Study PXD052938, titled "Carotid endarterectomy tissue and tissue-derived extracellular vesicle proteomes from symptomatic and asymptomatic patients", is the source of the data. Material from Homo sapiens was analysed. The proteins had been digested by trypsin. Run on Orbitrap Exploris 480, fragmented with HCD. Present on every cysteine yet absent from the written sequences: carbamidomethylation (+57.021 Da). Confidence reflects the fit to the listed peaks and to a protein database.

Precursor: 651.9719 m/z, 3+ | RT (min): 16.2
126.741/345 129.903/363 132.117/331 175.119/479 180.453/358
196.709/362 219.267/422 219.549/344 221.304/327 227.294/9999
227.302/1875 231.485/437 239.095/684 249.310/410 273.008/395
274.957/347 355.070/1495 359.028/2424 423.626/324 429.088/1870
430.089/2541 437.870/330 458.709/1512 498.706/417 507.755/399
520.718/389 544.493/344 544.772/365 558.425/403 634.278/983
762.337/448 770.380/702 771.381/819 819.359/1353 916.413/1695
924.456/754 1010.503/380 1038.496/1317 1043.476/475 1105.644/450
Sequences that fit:
- GDVGIRGDPGNPGQDSQER - 0.90
Chemical formula: C77H124N28O32
Monoisotopic mass: 1952.8936 Da
Mass error: +0.1 ppm
Matched intensity: 24%
Bonds covered: 7 of 18
Source protein: Collagen alpha-3(VI) chain (COL6A3, P12111)
Protein positions: 2149-2167
Taxon: Homo sapiens
Residues the ladder does not order: G1-D8, P9-G10, D15-E18
Identified fragments: 175.119 y1+; 458.709 y8++; 634.278 y5+; 762.337 y6+; 770.380 b8+; 819.359 y7+; 916.413 y8+; 924.456 b10+; 1010.503 a11+; 1038.496 b11+